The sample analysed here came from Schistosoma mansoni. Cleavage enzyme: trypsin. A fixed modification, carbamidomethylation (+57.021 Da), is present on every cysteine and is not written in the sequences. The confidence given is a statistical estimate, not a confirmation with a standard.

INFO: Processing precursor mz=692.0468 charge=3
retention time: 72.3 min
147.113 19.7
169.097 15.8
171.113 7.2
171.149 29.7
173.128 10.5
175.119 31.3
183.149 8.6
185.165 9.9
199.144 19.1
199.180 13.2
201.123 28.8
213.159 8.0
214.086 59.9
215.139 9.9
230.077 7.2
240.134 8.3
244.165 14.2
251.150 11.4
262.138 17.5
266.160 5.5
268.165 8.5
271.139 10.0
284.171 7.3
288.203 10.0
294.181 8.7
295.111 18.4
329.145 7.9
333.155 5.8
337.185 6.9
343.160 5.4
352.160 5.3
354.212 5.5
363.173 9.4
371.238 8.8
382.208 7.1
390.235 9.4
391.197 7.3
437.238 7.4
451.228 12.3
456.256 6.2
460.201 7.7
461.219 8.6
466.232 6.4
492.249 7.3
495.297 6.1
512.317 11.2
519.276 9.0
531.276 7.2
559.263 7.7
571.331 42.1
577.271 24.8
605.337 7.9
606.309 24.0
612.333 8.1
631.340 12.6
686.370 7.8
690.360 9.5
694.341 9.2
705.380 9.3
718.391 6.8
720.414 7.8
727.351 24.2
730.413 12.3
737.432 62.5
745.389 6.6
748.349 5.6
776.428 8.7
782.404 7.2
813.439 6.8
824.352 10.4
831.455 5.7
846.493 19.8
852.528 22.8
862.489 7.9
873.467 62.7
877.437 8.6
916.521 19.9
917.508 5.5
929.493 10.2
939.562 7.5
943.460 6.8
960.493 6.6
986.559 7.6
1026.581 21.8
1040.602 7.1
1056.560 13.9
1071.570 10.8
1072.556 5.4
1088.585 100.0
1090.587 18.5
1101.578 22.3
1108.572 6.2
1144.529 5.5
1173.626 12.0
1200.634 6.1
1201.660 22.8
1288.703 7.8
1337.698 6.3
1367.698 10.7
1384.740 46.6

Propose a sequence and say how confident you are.
- KGVNLPGAHVDLPAVSEKDK - 99%

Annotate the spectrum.
ion	m/z
y1	147.113
b2-NH3	169.097
y2	262.138
b3-NH3	268.165
int GVN	271.139
int HVD	352.160
b4-NH3	382.208
y3	390.235
y8++	437.238
int SEKD	460.201
b5-NH3	495.297
b5	512.317
y4	519.276
int PGAHVD	577.271
y5	606.309
int PAVSEK	612.333
p-NH3+++	686.370
y6	705.380
b8-NH3	720.414
b8	737.432
y8	873.467
y9	986.559
b11-NH3	1071.570
b11	1088.585
y10	1101.578
y11	1200.634
b12	1201.660
y12	1337.698
Probable co-eluting peptide: FM(+15.99)SSPTLLTM(+15.99)PK, charge 2, m/z 692.85; its peaks: y2 244.165, b2 295.111, y3 391.197, y4 492.249, y8 916.521, y10 1090.587